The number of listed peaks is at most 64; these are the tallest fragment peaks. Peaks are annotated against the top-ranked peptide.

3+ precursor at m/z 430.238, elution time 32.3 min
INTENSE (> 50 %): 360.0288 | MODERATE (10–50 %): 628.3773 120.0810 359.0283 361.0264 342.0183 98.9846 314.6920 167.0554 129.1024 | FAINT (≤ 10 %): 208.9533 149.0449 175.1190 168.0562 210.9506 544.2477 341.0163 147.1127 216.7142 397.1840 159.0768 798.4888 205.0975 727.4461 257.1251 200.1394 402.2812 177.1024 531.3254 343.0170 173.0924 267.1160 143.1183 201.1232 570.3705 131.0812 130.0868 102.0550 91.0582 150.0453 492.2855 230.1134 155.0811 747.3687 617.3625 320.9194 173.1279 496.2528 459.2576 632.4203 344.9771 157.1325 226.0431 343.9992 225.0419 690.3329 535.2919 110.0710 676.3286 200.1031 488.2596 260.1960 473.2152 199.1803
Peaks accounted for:
- 175.1190: y1
- 402.2812: y3
- 531.3254: y4
- 628.3773: y5
- 314.6920: y5^2+
- 727.4461: y6
- 798.4888: y7
- 492.2855: y10^2+
- 205.0975: b2
- 473.2152: b6-H2O
- 544.2477: b7-H2O
- 177.1024: a2
- 200.1031: GAA internal
- 257.1251: GGAA internal
- 102.0550: imm(E)
- 120.0810: imm(F)
Interpretation: FGTGGAAVPEKVR, probability 99%
Modified residues: none
Formula: C57H93N17O17
Share of listed intensity explained: 28%
Cleavages seen: 8 of 12
From protein: Elongin-A (Eloa, Q8CB77)
Organism: Mus musculus
Precursor neutral mass: 1287.692 Da

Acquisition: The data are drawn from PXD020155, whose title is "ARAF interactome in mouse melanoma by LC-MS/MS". Species: Mus musculus. Sample conditions: strain: NRAS-mutated mouse melanoma cells; material: cultured melanoma cells; medium: HAM F-12 with 10% fetal bovine serum; extract: anti-ARAF immunoprecipitation, on-bead tryptic digest. Enzymatic digestion was performed using trypsin. The instrument was Q Exactive HF-X, and the fragmentation method was HCD.